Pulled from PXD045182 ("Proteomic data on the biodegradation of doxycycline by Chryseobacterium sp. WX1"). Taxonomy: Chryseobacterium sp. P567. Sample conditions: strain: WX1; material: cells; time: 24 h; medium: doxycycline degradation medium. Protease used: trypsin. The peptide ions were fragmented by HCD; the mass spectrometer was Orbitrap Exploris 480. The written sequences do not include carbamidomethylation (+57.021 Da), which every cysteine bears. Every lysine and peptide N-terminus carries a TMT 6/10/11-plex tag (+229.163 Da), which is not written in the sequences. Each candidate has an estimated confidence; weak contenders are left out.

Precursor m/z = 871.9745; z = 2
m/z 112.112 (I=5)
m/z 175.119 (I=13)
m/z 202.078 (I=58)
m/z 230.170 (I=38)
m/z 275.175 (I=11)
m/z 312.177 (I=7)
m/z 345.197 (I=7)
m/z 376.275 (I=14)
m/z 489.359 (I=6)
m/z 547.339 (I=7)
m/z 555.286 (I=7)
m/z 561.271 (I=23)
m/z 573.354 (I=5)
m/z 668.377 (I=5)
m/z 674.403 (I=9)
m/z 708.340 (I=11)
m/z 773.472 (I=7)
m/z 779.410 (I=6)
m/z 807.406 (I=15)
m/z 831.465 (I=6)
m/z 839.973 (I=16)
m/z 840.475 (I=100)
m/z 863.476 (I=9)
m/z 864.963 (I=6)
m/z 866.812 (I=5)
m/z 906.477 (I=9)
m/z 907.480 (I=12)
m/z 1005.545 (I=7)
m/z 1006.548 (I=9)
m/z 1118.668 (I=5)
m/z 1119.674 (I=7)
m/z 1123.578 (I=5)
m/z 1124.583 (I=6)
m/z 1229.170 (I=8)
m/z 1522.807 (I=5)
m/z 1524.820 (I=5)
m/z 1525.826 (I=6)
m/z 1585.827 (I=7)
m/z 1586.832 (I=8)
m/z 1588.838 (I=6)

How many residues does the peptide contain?
It contains 11 residues.

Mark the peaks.
| m/z | ion |
|---|---|
| 376.275 | y1 |
| 345.197 | b1 |
| 561.271 | b3 |
| 708.340 | b4 |
| 807.406 | b5 |
| 906.477 | b6 |
| 1005.545 | b7 |
| 573.354 | y3-CH4SO |
| 674.403 | y4-CH4SO |
| 773.472 | y5-CH4SO |
| 779.410 | a5 |
| 839.973 | prec-CH4SO^2+ |
| 230.170 | intact tag |
| 1006.548 | b7 M+1 |

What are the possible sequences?
DTDFVVVTM[+15.9949]NK
Assignment confidence: 0.99
Competing matches: none

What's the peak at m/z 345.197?
What appears at m/z 345.197 is b1, namely the first residue (D), charge 1+.